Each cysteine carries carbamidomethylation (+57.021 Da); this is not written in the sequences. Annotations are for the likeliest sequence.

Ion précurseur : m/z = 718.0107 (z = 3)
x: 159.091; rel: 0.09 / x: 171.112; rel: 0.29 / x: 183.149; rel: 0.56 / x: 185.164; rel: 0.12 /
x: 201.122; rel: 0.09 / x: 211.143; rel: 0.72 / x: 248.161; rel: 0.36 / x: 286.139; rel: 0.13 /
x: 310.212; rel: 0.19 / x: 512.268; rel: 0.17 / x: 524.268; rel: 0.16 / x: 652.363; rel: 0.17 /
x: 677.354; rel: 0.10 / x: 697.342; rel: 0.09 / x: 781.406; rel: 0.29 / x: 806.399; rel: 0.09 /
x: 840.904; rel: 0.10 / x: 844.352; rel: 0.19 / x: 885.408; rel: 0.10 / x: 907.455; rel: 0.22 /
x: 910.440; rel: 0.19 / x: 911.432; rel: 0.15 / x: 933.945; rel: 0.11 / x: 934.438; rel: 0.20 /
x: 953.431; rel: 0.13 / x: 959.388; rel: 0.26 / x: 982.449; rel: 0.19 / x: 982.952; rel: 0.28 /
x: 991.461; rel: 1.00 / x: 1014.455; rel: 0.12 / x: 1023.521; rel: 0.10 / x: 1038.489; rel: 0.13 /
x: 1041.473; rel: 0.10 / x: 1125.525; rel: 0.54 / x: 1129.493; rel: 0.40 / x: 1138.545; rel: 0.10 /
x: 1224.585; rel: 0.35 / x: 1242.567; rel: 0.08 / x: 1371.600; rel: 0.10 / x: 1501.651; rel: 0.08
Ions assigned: {"y2 +TK": 248.16, "y4 +FE": 524.27, "y5 +K": 652.36, "y6 +E": 781.41, "y7 +E": 910.44, "y8 +L": 1023.52, "y8^2": 512.27, "y9 +D": 1138.55, "y13^2": 840.90, "y15^2 +AD": 933.95, "y16^2 +D": 991.46, "b2 +AV": 171.11, "b3 +D": 286.14, "b8": 885.41, "b9 +E": 1014.46, "b10 +D": 1129.49, "b11 +L": 1242.57, "b12 +E": 1371.60, "y16-H2O^2": 982.45, "y16-NH3^2": 982.95, "b11-H2O": 1224.59, "imm. W": 159.09}
Plausible peptides:
1) AVDADRAWEDLEEKFETK (0.99)
Chemical formula: C94H142N24O34; Precursor error: -0.8 ppm; Backbone bonds with an ion: 11 of 17; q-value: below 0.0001; Observed mass: 2151.010 Da; Residues the ladder does not order: A1-V2, A4-D5, R6-W8, F15-E16, T17-K18

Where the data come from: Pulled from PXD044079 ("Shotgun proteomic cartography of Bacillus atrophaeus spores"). organism=Bacillus atrophaeus ATCC 9372. Sample conditions: strain: ATCC 9372; material: spores; extract: SDS-PAGE single band, trypsin digest. enzyme=trypsin. Measured on Q Exactive HF.